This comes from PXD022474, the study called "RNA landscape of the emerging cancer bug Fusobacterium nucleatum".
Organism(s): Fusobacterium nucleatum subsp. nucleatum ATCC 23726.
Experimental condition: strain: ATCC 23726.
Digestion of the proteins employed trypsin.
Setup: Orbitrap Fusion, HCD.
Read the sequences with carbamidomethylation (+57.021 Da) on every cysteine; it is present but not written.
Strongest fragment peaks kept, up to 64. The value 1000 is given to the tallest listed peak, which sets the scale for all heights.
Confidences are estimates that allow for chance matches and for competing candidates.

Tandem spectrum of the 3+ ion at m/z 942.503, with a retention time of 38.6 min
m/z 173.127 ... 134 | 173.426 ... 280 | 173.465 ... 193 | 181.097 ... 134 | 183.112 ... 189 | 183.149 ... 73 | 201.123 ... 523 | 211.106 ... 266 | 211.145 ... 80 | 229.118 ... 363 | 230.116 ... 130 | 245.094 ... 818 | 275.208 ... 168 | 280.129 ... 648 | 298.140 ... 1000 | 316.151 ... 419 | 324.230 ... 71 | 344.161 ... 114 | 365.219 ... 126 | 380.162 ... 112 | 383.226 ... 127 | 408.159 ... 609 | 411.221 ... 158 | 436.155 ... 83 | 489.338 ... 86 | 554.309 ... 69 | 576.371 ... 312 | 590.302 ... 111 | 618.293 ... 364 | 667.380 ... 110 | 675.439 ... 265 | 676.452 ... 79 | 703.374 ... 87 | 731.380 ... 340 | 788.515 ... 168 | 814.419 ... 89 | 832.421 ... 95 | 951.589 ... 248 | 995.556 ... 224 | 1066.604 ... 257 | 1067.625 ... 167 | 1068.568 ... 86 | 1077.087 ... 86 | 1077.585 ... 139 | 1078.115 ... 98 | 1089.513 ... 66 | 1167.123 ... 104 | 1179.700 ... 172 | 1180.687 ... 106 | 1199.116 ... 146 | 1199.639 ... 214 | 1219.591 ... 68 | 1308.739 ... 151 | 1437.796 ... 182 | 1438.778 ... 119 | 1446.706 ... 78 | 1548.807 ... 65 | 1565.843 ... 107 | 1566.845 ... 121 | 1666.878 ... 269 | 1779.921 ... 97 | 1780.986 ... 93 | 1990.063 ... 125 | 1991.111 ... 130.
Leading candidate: EVSIPM(ox)YPILTQEELDYIVSTIKK 0.99
Monoisotopic mass: 2824.4820 Da
Explained intensity: 66%
Neutral mass: 2824.487 Da
Order not fixed by the main ion series: E1-V2, P5-M6, P8-L10, T21-I22
Marked peaks:
298.140 b3-H2O
245.094 internal PM(ox)
408.159 internal PM(ox)Y
201.123 a2
316.151 b3
618.293 internal PM(ox)YPI
229.118 b2
731.380 internal PM(ox)YPIL
576.371 y5
1666.878 y14
211.106 b2-H2O
675.439 y6
1066.604 y9
951.589 y8
995.556 y17²⁺
1437.796 y12
1179.700 y10
275.208 y2
788.515 y7
411.221 b4-H2O
1308.739 y11
1199.116 y20²⁺
1077.585 y18²⁺ 13C
1566.845 y13 13C
1565.843 y13
489.338 y4
1068.568 y18-NH3²⁺
1077.087 y18²⁺
211.145 internal IP
183.149 internal IP-CO
324.230 internal PIL
1548.807 y13-NH3